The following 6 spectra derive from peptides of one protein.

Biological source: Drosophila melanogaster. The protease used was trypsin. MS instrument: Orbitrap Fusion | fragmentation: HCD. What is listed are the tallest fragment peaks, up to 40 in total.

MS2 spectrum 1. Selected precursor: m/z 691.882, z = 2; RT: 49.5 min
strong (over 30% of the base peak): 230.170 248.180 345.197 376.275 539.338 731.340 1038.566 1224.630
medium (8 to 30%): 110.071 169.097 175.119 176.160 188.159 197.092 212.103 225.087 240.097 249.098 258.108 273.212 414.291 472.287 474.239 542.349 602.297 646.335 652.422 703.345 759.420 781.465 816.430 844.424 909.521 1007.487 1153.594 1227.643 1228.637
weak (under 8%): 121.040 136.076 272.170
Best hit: [+229.1629]-N[+0.9840]EQELYK[+229.1629], 0.99
Annotation:
ion	m/z
immonium Y	136.076
tag ion	230.170
EQ-18 internal	240.097
EQ internal	258.108
b1	345.197
y1	376.275
b2	474.239
y2	539.338
b3	602.297
y3	652.422
a4	703.345
b4	731.340
y4	781.465
a5	816.430
b5	844.424
y5	909.521
b6	1007.487
y6	1038.566

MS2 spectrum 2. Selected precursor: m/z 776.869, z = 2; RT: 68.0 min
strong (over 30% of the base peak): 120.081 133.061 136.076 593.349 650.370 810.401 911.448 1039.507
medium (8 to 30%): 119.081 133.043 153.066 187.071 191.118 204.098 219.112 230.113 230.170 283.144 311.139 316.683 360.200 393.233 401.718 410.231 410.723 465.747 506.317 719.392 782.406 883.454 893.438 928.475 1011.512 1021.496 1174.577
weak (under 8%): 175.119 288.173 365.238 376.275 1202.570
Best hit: [+229.1629]-YLSGC[+57.0215]TQYFAN, 0.99
Annotation:
ion	m/z
immonium F	120.081
immonium C(cam)	133.043
y1	133.061
immonium Y	136.076
y2-17	187.071
FA-28 internal	191.118
y2	204.098
FA internal	219.112
TQ internal	230.113
tag ion	230.170
YF-28 internal	283.144
YF internal	311.139
a1	365.238
b1	393.233
b2	506.317
b3	593.349
b4	650.370
a5	782.406
b5	810.401
a6	883.454
b6-18	893.438
b6	911.448
a7	1011.512
b7-18	1021.496
b7	1039.507
a8	1174.577
b8	1202.570

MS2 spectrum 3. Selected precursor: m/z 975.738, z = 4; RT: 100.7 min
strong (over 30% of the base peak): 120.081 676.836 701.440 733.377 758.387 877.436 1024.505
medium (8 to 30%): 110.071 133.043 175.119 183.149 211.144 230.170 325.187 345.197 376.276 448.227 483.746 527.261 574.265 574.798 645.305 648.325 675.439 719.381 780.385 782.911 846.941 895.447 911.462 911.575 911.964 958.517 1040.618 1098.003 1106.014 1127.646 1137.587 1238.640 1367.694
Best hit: [+229.1629]-N[+0.9840]NDALHASLEGLVQEC[+57.0215]DNPLLQTLFPSGSSTSVR, 0.90 / [+229.1629]-NN[+0.9840]DALHASLEGLVQEC[+57.0215]DNPLLQTLFPSGSSTSVR, 0.05
Localization is not certain.
Annotation, assuming the first:
ion	m/z
immonium H	110.071
immonium F	120.081
immonium C(cam)	133.043
y1	175.119
PL-28 internal	183.149
PL internal	211.144
tag ion	230.170
NPL internal	325.187
b1	345.197
b6^2+	448.227
b7^2+	483.746
b8^2+	527.261
b3	574.265
b9-18^2+	574.798
b4	645.305
b10^2+	648.325
b11^2+	676.836
b12^2+	733.377
b5	758.387
y8	780.385
b13^2+	782.911
b14^2+	846.941
y9	877.436
b6	895.447
b15^2+	911.462
b15^2+ 13C	911.964
y10	1024.505
b18^2+	1106.014
y11	1137.587
y12	1238.640

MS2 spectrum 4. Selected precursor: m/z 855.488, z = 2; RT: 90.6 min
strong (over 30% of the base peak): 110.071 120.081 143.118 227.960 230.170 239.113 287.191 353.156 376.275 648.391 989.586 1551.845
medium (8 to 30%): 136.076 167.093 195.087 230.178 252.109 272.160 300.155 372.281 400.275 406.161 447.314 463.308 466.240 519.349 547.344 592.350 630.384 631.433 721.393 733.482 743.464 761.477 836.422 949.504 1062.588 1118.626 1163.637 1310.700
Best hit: [+229.1629]-GIFTLLDEESK[+229.1629], 0.99
Annotation:
ion	m/z
immonium F	120.081
tag ion	230.170
b1	287.191
a2	372.281
y1	376.275
b2	400.275
y2	463.308
a3	519.349
b3	547.344
y3	592.350
b4-18	630.384
b4	648.391
y4	721.393
a5	733.482
b5-18	743.464
b5	761.477
y5	836.422
y6	949.504
b7	989.586
y7	1062.588
b8	1118.626
y8	1163.637
y9	1310.700

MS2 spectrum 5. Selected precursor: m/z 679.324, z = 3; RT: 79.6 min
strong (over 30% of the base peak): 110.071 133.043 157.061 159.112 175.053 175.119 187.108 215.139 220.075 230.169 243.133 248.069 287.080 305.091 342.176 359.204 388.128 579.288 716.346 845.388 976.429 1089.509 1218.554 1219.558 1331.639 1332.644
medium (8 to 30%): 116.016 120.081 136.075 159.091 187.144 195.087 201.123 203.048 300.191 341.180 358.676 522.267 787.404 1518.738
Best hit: C[+57.0215]SGTISVLELMEHGYPSR, 0.99
Annotation:
ion	m/z
immonium H	110.071
a1	133.043
immonium Y	136.075
SV-28 internal	159.112
y1	175.119
SV internal	187.108
TI-28 internal	187.144
HG internal	195.087
IS internal	201.123
TI internal	215.139
a2	220.075
LE internal	243.133
b2	248.069
b3-18	287.080
ISV internal	300.191
b3	305.091
y3-17	342.176
y6^2+	358.676
y3	359.204
b4-18	388.128
y4	522.267
y5	579.288
y6	716.346
y7	845.388
y8	976.429
y9	1089.509
y10	1218.554
y10 13C	1219.558
y11	1331.639
y11 13C	1332.644

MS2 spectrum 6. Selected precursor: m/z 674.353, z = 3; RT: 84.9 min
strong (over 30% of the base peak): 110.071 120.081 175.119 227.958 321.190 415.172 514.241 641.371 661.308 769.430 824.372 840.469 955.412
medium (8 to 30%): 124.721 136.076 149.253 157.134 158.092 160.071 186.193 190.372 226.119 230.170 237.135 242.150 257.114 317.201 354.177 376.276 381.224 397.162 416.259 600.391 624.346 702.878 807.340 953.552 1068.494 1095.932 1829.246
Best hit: NYHVFYMLLAGAPQQLR, 0.99
Annotation:
ion	m/z
immonium H	110.071
immonium F	120.081
immonium Y	136.076
y1-17	158.092
y1	175.119
PQ internal	226.119
HV internal	237.135
QL internal	242.150
y5^2+	321.190
PQQ internal	354.177
b3-18	397.162
b3	415.172
y3	416.259
b4	514.241
y5-17	624.346
y5	641.371
b5	661.308
y7	769.430
b6-17	807.340
b6	824.372
y8	840.469
y9	953.552
b7	955.412
b8	1068.494

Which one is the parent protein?
Myosin heavy chain 95F (jar, Q01989).

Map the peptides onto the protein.
NYHVFYMLLAGAPQQLR (244-260), YLSGCTQYFAN (273-283), NEQELYK (491-497), GIFTLLDEESK (524-534), NNDALHASLEGLVQECDNPLLQTLFPSGSSTSVR (597-630), CSGTISVLELMEHGYPSR (686-703).

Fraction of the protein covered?
98 of 1253 residues (8%).